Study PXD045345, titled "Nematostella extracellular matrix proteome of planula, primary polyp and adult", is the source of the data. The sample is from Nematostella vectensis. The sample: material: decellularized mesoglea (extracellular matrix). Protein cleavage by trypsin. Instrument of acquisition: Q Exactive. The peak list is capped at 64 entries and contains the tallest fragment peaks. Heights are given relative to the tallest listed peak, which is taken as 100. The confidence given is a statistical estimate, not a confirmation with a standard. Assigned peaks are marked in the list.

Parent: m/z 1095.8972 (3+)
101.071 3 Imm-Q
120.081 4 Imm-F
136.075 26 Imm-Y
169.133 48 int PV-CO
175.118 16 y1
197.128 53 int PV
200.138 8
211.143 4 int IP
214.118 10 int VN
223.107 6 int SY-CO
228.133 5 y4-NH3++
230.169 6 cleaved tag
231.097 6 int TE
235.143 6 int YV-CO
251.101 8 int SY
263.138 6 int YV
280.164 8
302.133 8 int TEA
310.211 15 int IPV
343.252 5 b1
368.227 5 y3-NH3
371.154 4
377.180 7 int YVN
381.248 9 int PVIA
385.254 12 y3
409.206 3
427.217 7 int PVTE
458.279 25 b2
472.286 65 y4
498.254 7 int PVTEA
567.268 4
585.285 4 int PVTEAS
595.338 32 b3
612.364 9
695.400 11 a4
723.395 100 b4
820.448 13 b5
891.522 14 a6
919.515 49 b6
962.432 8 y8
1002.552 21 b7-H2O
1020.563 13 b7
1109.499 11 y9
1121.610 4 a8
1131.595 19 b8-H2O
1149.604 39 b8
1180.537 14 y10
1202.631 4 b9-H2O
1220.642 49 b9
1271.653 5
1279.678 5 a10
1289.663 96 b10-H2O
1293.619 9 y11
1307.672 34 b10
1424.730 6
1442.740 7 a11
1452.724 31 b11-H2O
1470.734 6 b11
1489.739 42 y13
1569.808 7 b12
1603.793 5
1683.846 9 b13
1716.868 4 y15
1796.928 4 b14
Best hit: [+229.1629]-IDHQPVTEASYVNIPVIAFC[+57.0215]NTDSPLR
Estimated probability: 0.99
Close rivals: none
Modifications: a TMT 6/10/11-plex tag on the N-terminus and carbamidomethylation on C20; Elemental formula: C143[13C]4H230N37[15N]O45S; Theoretical neutral mass: 3284.6703 Da; Precursor error: -0.1 ppm; Matched intensity: 95%; Bonds covered: 21 of 26; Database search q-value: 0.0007; Species: Nematostella vectensis; Observed mass: 3284.670 Da